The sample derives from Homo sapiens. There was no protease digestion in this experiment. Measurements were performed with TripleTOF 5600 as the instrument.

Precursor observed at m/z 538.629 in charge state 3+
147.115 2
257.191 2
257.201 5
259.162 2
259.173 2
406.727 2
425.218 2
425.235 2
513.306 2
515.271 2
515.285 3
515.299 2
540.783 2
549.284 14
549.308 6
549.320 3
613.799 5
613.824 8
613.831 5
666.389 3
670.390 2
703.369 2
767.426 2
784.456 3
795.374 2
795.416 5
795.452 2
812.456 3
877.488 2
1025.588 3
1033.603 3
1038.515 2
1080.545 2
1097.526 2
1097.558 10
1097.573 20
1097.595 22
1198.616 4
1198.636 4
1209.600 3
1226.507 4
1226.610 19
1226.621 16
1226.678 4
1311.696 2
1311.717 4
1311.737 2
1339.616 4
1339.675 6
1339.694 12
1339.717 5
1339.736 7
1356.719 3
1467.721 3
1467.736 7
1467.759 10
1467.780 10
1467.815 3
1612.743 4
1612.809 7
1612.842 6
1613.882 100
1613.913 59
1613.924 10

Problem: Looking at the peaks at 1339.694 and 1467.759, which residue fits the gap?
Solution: Difference 128.065, in line with glutamine (Q) (residue mass 128.059).

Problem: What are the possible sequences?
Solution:
1. RERIQEVADELQK - 0.99

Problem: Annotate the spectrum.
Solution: 147.115: y1+, 259.162: y4++, 406.727: b6++, 425.218: b3-NH3+, 540.783: b9-NH3++, 549.284: b9++, 613.799: b10++, 666.389: b5-NH3+, 703.369: y6+, 784.456: a6+, 795.416: b6-NH3+, 812.456: b6+, 1080.545: b9-NH3+, 1097.573: b9+, 1198.616: a10+, 1209.600: b10-NH3+, 1226.610: b10+, 1311.696: y11-NH3+, 1339.694: b11+, 1467.759: b12+, 1613.882: prec+

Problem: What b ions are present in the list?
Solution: b6, b9, b10, b11 and b12.

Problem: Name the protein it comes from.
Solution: ADP-ribosylation factor 4 (ARF4, P18085), residues 97 to 109.

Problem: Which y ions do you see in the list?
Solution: y1, y4 and y6.